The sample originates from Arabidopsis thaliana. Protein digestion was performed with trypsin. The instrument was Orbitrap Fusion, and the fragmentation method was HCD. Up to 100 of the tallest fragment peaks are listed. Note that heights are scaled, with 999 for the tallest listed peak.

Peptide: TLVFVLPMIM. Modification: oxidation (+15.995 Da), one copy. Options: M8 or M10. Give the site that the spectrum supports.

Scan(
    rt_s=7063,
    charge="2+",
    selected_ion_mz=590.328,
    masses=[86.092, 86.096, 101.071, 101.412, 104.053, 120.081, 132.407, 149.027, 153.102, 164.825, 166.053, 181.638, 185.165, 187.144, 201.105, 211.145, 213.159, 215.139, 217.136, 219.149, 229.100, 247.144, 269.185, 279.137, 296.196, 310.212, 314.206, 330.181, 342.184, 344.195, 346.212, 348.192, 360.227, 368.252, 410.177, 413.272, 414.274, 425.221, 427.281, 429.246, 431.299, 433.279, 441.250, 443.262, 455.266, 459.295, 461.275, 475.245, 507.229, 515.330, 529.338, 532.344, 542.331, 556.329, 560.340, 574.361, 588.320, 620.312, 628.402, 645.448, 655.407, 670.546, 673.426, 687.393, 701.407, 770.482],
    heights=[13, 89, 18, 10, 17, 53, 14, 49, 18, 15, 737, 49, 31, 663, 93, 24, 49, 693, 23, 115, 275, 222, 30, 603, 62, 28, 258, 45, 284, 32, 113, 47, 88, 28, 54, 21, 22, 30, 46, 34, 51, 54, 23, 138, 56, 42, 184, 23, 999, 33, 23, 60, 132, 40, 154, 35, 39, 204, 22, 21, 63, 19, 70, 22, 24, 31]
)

The site is M10: TLVFVLPMIM(ox). M10 fits y1 at 166.053 and y2 at 279.137; the alternative, M8, fails to.

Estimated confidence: 0.99
Fragment matches: 86.096 -> Imm-L/I | 104.053 -> Imm-M | 120.081 -> Imm-F | 166.053 -> y1 | 185.165 -> internal LV-CO | 187.144 -> a2 | 201.105 -> internal PM-CO | 211.145 -> internal LP | 213.159 -> internal LV | 215.139 -> b2 | 219.149 -> internal VF-CO | 229.100 -> internal PM | 247.144 -> internal VF | 279.137 -> y2 | 296.196 -> b3-H2O | 310.212 -> internal VLP | 314.206 -> b3 | 342.184 -> internal LPM | 346.212 -> internal VFV | 360.227 -> internal LVF | 410.177 -> y3 | 433.279 -> a4 | 441.250 -> internal VLPM | 443.262 -> b4-H2O | 455.266 -> internal LPMI | 459.295 -> internal LVFV | 461.275 -> b4 | 507.229 -> y4 | 532.344 -> a5 | 542.331 -> b5-H2O | 560.340 -> b5 | 620.312 -> y5 | 673.426 -> b6 | 770.482 -> b7